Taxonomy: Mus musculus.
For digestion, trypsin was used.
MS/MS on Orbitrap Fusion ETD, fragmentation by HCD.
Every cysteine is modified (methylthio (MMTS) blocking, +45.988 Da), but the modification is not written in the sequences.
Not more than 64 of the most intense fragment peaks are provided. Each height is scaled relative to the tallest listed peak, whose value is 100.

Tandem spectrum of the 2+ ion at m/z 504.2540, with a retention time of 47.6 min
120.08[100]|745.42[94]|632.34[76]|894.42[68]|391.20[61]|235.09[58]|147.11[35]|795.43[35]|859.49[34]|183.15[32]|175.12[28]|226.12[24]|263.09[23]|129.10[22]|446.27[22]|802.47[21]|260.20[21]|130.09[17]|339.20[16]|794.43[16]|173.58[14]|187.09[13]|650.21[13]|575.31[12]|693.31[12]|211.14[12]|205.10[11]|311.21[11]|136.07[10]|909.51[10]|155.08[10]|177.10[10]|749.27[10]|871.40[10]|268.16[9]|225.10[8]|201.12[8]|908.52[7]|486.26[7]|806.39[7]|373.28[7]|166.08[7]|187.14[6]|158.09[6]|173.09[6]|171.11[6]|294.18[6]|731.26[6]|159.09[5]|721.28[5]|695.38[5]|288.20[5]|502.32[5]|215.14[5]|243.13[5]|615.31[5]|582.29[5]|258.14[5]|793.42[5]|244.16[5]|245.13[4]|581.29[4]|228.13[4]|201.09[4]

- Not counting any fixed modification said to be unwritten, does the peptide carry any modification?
  No, none to report.

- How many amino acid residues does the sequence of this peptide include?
  9 residues long.

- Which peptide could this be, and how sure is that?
  1. ICLGESIAR, almost certain, 99%

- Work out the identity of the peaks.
  - y1+, 175.12
- y4+, 446.27
- y5+, 575.31
- y6+, 632.34
- y7+, 745.42
- y8+, 894.42
- b2+, 263.09
- y1-NH3+, 158.09
- y6-NH3+, 615.31
- a2+, 235.09
Apparently also in the isolation window: FGGGSVELLK (2+, m/z 503.78): y1+ 147.11, b2+ 205.10, y2+ 260.20, y3+ 373.28, y4+ 502.32, y8+ 802.47, y9+ 859.49